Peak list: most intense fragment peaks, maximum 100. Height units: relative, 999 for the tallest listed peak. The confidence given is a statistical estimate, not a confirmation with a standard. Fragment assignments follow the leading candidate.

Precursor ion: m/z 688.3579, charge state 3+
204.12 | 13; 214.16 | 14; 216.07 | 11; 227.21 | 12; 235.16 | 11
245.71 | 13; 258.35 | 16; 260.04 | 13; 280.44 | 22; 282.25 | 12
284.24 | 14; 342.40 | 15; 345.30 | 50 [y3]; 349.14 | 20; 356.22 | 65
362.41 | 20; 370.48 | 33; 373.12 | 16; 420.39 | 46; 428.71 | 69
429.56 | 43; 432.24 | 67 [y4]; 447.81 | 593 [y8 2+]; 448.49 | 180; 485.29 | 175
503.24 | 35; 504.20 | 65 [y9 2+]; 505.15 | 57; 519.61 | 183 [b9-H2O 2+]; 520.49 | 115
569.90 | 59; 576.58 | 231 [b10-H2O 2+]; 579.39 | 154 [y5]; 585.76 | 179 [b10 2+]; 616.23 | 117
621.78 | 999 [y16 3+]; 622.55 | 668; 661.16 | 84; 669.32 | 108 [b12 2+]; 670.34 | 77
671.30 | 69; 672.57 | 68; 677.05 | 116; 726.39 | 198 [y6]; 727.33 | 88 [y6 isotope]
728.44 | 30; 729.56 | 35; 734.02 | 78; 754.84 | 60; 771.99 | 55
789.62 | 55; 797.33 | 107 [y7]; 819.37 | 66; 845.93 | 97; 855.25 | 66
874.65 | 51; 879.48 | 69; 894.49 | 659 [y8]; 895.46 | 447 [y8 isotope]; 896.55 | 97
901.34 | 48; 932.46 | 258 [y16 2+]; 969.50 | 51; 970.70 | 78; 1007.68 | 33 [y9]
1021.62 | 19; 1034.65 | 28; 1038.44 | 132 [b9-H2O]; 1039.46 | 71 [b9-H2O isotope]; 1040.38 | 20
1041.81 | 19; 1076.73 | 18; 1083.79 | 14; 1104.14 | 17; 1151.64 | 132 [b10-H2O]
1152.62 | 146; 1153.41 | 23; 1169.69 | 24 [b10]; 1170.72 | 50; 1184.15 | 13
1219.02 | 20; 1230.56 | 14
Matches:
* EAPEEKPFQLPAFFSGLR | 99%
PTMs: none; Formula: C97H143N23O27; Mass error: -0.2 ppm; Share of listed intensity explained: 57%; Bonds covered: 8 of 17; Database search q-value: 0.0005; Organism: Mus musculus; Observed mass: 2062.052 Da

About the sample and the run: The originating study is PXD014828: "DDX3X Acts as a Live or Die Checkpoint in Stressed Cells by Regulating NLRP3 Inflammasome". Sample source (organism): Mus musculus. Proteolysis: trypsin. Analysis was carried out on Q Exactive. Fragment masses are of low resolution, good to about 0.5 m/z.